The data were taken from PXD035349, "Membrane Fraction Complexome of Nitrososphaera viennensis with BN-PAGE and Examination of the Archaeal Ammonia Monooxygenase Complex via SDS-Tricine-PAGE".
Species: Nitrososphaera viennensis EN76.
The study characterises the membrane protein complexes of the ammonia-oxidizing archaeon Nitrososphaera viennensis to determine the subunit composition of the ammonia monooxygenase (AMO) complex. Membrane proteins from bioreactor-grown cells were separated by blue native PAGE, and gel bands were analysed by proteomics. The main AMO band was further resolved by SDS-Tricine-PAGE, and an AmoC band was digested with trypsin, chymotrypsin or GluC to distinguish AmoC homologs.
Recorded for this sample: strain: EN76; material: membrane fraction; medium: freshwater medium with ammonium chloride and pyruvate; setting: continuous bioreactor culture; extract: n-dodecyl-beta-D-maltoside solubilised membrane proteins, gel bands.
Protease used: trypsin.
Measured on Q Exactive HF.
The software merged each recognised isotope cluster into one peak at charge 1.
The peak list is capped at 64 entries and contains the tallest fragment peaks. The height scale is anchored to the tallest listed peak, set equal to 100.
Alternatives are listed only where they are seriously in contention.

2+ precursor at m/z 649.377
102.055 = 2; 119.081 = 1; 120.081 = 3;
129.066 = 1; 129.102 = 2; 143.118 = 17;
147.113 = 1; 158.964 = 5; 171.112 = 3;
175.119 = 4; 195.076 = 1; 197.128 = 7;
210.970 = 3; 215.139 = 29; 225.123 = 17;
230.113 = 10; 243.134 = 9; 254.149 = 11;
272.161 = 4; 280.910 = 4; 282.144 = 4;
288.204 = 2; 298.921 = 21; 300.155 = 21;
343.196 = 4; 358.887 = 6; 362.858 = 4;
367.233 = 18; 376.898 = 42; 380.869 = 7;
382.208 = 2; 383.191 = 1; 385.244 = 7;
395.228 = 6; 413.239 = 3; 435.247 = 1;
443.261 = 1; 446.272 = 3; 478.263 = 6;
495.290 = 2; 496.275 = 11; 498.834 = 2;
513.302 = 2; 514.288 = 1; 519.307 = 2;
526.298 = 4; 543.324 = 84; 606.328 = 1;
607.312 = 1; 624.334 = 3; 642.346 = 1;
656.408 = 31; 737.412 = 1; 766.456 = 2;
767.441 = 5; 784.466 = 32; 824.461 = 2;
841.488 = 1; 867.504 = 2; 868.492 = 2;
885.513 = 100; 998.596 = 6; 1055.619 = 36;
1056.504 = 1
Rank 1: ELGITQLPASLR - 99%
PTMs: none
Molecular formula: C57H100N16O18
Theoretical neutral mass: 1296.7402 Da
Intensity explained: 75%
Cleavages seen: 9 of 11
Protein: Glutamate--ammonia ligase (glnA2, A0A060HLL2)
Position in protein: 426-437
Taxon: Nitrososphaera viennensis
Precursor neutral mass: 1296.739 Da
Assigned peaks: 175.119 [y1]; 288.204 [y2]; 446.272 [y4]; 543.324 [y5]; 656.408 [y6]; 784.466 [y7]; 885.513 [y8]; 443.261 [y8^2+]; 998.596 [y9]; 1055.619 [y10]; 243.134 [b2]; 300.155 [b3]; 413.239 [b4]; 514.288 [b5]; 642.346 [b6]; 526.298 [y5-NH3]; 766.456 [y7-H2O]; 767.441 [y7-NH3]; 867.504 [y8-H2O]; 868.492 [y8-NH3]; 519.307 [y10-H2O^2+]; 225.123 [b2-H2O]; 282.144 [b3-H2O]; 395.228 [b4-H2O]; 496.275 [b5-H2O]; 624.334 [b6-H2O]; 737.412 [b7-H2O]; 102.055 [a1]; 215.139 [a2]; 272.161 [a3]; 385.244 [a4]; 143.118 [int LG-CO]; 171.112 [int LG]; 230.113 [int TQ]; 343.196 [int ITQ]